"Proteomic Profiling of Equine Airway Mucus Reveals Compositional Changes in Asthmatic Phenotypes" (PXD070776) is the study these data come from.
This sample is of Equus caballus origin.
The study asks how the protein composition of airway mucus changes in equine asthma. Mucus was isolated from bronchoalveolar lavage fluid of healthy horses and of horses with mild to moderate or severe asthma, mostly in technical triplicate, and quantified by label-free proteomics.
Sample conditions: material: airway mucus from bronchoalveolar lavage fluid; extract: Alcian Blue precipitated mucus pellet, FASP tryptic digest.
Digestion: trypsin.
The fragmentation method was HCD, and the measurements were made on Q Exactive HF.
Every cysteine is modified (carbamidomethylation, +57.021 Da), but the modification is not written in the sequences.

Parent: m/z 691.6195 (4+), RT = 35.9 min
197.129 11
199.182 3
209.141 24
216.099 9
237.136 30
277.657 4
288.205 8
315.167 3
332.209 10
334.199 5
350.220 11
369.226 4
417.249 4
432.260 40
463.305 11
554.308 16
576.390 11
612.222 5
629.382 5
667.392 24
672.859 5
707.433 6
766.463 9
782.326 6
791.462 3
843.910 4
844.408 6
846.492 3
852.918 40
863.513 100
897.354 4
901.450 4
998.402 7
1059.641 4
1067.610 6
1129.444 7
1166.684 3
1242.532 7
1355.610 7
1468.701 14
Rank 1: HVILLMTDGLHNMGGDPVPVIHEIR
Match confidence: confident
Close rivals: none found
Chemical formula: C122H199N35O34S2; Calculated mass: 2762.4360 Da; Mass error: +4.7 ppm; Explained intensity: 81%; From protein: Complement factor B (CFB, A0A3Q2IDD2); Residues: 382-406; Organism: Equus caballus; Observed mass: 2762.449 Da; Order not fixed by the main ion series: H1-V2, T7-N12, M13-D16, I24-R25
Peak assignments: {"288.21": "y2", "417.25": "y3", "554.31": "y4", "277.66": "y4++", "667.39": "y5", "334.20": "y5++", "766.46": "y6", "863.51": "y7", "432.26": "y7++", "1059.64": "y9", "237.14": "b2", "350.22": "b3", "463.31": "b4", "576.39": "b5", "707.43": "b6", "672.86": "b12++", "852.92": "b16++", "901.45": "b17++", "846.49": "y7-NH3", "332.21": "b3-H2O", "843.91": "b16-H2O++", "844.41": "b16-NH3++", "209.14": "a2", "197.13": "internal-PV"}